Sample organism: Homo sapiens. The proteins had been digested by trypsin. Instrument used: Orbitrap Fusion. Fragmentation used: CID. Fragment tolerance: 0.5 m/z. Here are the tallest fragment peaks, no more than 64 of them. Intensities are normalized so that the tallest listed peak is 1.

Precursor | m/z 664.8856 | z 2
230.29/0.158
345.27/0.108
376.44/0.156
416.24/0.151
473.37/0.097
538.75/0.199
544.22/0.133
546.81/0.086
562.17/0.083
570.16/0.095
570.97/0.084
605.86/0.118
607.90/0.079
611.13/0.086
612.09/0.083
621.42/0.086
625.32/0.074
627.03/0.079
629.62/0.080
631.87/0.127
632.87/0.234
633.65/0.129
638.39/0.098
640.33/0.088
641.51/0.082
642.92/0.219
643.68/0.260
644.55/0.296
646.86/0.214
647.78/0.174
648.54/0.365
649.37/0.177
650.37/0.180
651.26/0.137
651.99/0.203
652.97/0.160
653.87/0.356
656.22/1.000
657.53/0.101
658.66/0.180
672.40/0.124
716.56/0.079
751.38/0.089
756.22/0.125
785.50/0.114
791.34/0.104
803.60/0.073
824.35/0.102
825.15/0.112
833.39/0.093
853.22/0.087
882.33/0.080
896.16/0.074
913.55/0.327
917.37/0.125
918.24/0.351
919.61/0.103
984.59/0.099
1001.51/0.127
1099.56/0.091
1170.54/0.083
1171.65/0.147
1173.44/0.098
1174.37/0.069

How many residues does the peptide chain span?
8 residues in total.

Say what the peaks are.
345.27 y2 | 416.24 b1 or y3 | 544.22 b2 or y4 | 640.33 y5-NH3 | 656.22 p-H2O++ | 657.53 y5 | 672.40 b3 | 785.50 y6 | 913.55 y7 | 984.59 b6

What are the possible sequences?
[TMT6plex]-WQQLQAK[Acetyl]R (98%)

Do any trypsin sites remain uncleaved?
None present.